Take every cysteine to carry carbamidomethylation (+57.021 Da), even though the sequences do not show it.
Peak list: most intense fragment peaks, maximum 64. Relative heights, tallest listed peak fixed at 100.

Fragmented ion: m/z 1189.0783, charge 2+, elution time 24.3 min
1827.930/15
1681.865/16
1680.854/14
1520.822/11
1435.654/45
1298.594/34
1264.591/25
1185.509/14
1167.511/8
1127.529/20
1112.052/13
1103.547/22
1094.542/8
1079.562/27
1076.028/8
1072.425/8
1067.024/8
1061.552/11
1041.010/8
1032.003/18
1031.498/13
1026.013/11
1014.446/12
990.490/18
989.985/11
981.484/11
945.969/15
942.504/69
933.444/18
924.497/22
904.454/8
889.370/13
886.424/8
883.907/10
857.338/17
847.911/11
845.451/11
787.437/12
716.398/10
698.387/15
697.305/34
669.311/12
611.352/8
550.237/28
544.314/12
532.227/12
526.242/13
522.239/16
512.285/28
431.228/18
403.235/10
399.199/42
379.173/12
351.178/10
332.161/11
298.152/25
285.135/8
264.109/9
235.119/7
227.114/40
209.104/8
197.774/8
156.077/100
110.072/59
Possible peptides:
- GNPGSHFCGGTLIHPSFVLTAAH, confident, 99%
Theoretical neutral mass: 2376.1433 Da | Bond coverage: 15 of 22 | Protein: Myeloblastin (PRTN3, P24158) | Specificity: one end was not made by the enzyme
Explained peaks:
156.077  y1
227.114  y2
298.152  y3
399.199  y4
512.285  y5
611.352  y6
845.451  y8
942.504  y9
1079.562  y10
1520.822  y15
1680.854  y16
1827.930  y17
1103.547  y21++
550.237  b6
697.305  b7
857.338  b8
1072.425  b11
1185.509  b12
1298.594  b13
1435.654  b14
883.907  b17++
933.444  b18++
989.985  b19++
1076.028  b21++
209.104  y2-H2O
924.497  y9-H2O
1061.552  y10-H2O
1094.542  y21-H2O++
532.227  b6-H2O
1167.511  b12-H2O
1031.498  b20-H2O++
1032.003  b20-NH3++
1067.024  b21-H2O++
522.239  a6
669.311  a7
235.119  int HP
285.135  int HF
332.161  int PSF
379.173  int PGSH
431.228  int PSFV
526.242  int PGSHF
544.314  int PSFVL
110.072  Imm-H
990.490  b19++ 13C
1681.865  y16 13C

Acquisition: Taxon: Homo sapiens. Sample details: material: sputum. The protease here was trypsin. Instrument | Q Exactive HF.